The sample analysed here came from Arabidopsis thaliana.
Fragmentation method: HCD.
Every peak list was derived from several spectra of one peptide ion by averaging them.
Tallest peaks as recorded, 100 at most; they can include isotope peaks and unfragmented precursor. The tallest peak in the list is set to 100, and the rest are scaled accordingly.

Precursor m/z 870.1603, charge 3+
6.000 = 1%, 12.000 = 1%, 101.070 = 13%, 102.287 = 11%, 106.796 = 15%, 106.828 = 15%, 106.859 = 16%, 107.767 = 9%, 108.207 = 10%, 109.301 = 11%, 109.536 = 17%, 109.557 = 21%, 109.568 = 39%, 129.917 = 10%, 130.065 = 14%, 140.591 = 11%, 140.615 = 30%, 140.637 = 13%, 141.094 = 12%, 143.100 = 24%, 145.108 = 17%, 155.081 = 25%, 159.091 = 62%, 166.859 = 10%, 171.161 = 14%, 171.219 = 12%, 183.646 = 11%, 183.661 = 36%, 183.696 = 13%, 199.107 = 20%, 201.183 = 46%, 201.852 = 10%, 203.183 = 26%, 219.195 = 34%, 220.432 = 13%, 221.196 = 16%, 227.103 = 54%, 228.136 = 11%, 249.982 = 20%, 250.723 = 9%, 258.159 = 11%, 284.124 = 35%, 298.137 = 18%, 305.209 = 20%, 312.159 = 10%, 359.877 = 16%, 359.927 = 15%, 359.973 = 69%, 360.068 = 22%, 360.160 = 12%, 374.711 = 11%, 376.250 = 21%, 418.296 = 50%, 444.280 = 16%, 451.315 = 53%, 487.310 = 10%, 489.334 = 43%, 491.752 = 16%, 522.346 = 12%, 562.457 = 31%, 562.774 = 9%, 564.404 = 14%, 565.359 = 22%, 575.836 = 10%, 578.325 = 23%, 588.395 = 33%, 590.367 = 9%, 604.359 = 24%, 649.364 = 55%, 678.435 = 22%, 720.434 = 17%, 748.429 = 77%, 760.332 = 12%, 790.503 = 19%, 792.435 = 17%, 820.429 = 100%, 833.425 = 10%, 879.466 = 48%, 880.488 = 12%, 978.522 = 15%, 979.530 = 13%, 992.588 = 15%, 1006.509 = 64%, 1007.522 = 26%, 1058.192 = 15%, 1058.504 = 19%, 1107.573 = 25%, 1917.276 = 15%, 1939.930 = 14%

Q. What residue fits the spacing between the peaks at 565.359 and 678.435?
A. gap=113.076; residue=leucine or isoleucine (L/I); residue mass=113.084

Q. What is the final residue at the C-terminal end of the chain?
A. K = lysine.

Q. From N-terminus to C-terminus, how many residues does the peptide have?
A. 18 residues.

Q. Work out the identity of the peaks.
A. 451.32: y1 | 565.36: y2 | 678.44: y3 | 418.30: b1 | 578.33: b2 | 649.36: b3 | 748.43: b4 | 879.47: b5 | 1107.57: b7 | 720.43: a4 | 101.07: Imm-Q | 305.21: whole tag

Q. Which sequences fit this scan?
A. {"(itraq8)-LC(cam)AVMLDTVGPELQVINK(itraq8)": "99%"}

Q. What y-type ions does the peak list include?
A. y1, y2 and y3.

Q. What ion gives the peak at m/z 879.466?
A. The peak at m/z 879.466 is assigned to b5, which represents the first 5 residues (LCAVM), charge 1+.